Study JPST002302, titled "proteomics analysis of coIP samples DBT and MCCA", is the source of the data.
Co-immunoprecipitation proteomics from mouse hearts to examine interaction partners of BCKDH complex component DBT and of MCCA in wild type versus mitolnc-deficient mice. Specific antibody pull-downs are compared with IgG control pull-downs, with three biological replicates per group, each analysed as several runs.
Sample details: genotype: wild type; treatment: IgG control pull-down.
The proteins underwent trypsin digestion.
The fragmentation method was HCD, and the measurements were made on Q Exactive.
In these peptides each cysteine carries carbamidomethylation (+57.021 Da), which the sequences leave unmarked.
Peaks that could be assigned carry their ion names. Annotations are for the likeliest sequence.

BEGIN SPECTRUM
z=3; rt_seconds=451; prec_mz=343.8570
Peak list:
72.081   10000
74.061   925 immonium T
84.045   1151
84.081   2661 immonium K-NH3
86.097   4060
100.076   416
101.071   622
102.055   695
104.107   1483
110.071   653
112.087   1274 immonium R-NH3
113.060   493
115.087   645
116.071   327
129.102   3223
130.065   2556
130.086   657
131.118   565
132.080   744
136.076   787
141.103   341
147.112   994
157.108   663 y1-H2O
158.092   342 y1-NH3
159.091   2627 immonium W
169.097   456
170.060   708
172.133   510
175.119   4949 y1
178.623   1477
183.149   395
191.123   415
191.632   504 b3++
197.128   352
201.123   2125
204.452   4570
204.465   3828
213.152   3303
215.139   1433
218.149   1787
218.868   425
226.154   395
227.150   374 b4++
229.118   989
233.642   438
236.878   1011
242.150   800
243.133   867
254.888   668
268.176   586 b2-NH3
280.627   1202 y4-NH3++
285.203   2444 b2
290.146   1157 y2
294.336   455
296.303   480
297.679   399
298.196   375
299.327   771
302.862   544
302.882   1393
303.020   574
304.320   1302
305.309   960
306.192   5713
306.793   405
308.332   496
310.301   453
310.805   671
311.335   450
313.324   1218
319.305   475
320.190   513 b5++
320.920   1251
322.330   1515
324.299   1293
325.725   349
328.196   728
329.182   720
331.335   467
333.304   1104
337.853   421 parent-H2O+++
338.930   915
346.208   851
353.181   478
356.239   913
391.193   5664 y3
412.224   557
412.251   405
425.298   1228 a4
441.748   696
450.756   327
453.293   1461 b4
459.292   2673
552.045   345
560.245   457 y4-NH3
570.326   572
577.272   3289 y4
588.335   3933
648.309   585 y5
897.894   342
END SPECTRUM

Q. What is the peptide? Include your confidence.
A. RKPAWTDR
How sure: high, 99%
Close rivals: n/a

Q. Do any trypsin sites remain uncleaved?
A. Count: 1. Location: after R1.

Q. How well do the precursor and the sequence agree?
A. Calculation gives m/z 343.8578, hence an error of -2.3 ppm.